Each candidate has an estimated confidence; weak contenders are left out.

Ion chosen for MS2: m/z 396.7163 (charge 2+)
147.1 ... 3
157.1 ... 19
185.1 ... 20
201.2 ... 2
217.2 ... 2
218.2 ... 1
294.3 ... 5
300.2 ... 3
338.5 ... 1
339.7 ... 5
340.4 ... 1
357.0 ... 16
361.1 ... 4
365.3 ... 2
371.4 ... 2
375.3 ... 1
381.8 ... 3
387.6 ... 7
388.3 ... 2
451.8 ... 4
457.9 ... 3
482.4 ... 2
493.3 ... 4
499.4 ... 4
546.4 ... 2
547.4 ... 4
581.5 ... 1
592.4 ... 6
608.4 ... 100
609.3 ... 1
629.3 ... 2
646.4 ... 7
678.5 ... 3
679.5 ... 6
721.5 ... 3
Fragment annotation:
- y1 +K, 147.1
- y2 +F, 294.3
- y3 +A, 365.3
- y4 +Q, 493.3
- y5 +D, 608.4
- y6 +L, 721.5
- b2 +AL, 185.1
- b3 +D, 300.2
- b5 +QA, 499.4
- b6 +F, 646.4
- a2, 157.1
- y5 13C, 609.3
Top hit: ALDQAFK
Chance of being right: 99%
Lower-ranked matches: nothing close
PTMs: none; Chemical formula: C36H57N9O11; Monoisotopic mass: 791.4178 Da; Error: +0.4 ppm; Explained intensity: 69%; Cleavages seen: 6 of 6; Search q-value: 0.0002; Protein match: Trigger factor (tig, A6QHK9); Position in protein: 27-33; Taxon: Staphylococcus aureus

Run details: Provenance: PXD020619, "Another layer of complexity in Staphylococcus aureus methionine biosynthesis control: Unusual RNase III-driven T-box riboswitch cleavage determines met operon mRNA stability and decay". Biological source: Staphylococcus aureus subsp. aureus str. Newman. Recorded for this sample: strain: Newman; material: cells; medium: chemically defined medium without methionine; treatment: methionine addition after methionine deprivation; dose: 10 mM methionine; time: 60 min after methionine addition; method: Orbitrap Elite, label-free. Proteolytic enzyme: trypsin. Dissociation method: CID. MS2 resolution: low (0.5 m/z tolerance).